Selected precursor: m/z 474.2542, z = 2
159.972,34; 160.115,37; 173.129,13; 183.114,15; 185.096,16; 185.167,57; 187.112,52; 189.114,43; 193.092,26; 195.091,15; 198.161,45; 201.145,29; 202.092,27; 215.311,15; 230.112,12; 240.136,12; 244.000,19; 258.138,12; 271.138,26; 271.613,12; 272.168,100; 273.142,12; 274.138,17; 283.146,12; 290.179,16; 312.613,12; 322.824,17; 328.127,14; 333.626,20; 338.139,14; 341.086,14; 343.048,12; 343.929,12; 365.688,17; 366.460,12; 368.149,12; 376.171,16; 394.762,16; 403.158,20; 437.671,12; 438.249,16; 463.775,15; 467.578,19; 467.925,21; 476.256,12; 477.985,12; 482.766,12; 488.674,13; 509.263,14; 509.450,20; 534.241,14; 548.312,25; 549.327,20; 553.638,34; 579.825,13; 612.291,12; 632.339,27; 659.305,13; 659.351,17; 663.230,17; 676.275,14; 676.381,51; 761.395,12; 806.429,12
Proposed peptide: AAEQYIPR
Probability: 90%
Modified residues: none
Molecular formula: C42H66N12O13
Monoisotopic mass: 946.4872 Da
Measured neutral mass: 946.494 Da
Order not shown by the fragments: A1-E3, Y5-I6, P7-R8
Peak labels:
159.972,34 (unknown); 160.115,37 (unknown); 173.129,13 (unknown); 183.114,15 (unknown); 185.096,16 (unknown); 185.167,57 (unknown); 187.112,52 (unknown); 189.114,43 (unknown); 193.092,26 (unknown); 195.091,15 (unknown); 198.161,45 (unknown); 201.145,29 (unknown); 202.092,27 (unknown); 215.311,15 (unknown); 230.112,12 (unknown); 240.136,12 (unknown); 244.000,19 (unknown); 258.138,12 (unknown); 271.138,26 (unknown); 271.613,12 (unknown); 272.168,100 (y_2); 273.142,12 (unknown); 274.138,17 (unknown); 283.146,12 (unknown); 290.179,16 (unknown); 312.613,12 (unknown); 322.824,17 (unknown); 328.127,14 (unknown); 333.626,20 (unknown); 338.139,14 (unknown); 341.086,14 (unknown); 343.048,12 (unknown); 343.929,12 (unknown); 365.688,17 (unknown); 366.460,12 (unknown); 368.149,12 (unknown); 376.171,16 (unknown); 394.762,16 (unknown); 403.158,20 (unknown); 437.671,12 (unknown); 438.249,16 (unknown); 463.775,15 (unknown); 467.578,19 (unknown); 467.925,21 (unknown); 476.256,12 (unknown); 477.985,12 (unknown); 482.766,12 (unknown); 488.674,13 (unknown); 509.263,14 (unknown); 509.450,20 (unknown); 534.241,14 (unknown); 548.312,25 (y_4); 549.327,20 (unknown); 553.638,34 (unknown); 579.825,13 (unknown); 612.291,12 (unknown); 632.339,27 (unknown); 659.305,13 (b_6-NH3); 659.351,17 (y_5-NH3); 663.230,17 (unknown); 676.275,14 (unknown); 676.381,51 (y_5); 761.395,12 (unknown); 806.429,12 (unknown)

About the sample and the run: The digestion used trypsin.